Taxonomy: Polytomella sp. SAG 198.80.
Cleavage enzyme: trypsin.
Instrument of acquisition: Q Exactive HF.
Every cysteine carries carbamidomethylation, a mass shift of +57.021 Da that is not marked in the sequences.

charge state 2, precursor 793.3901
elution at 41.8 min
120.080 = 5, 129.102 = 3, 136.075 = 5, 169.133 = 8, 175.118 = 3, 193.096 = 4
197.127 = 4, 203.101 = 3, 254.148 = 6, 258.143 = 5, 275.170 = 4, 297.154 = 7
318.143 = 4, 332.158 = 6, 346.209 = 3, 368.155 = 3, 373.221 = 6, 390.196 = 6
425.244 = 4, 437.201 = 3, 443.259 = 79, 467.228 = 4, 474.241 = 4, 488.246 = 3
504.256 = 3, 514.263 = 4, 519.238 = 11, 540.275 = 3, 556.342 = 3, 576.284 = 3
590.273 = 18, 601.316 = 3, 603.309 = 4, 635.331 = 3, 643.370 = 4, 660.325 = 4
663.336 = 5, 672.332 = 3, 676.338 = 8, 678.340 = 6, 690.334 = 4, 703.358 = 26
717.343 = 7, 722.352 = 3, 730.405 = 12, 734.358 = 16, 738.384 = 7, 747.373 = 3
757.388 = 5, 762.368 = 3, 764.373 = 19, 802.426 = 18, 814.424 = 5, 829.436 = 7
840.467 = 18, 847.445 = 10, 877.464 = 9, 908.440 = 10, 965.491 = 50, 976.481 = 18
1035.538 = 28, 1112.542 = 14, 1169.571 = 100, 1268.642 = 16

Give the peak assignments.
y10 1169.57
y8 965.49
y6 703.36
y5 590.27
y7 802.43
y11 1268.64
y9 1112.54
y4 519.24
internal PV-CO 169.13
y3 390.20
internal PVG 254.15
imm(Y) 136.08
imm(F) 120.08
y2-H2O 258.14
internal VGFY 467.23
b3 318.14
a2 193.10
internal PV 197.13
y10-H2O++ 576.28
y1-H2O 129.10

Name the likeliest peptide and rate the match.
{"GYPVGFYVLAENEK": "near certain, 99%"}

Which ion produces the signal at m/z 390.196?
What appears at m/z 390.196 is y3, namely the last 3 residues (NEK), charge 1+.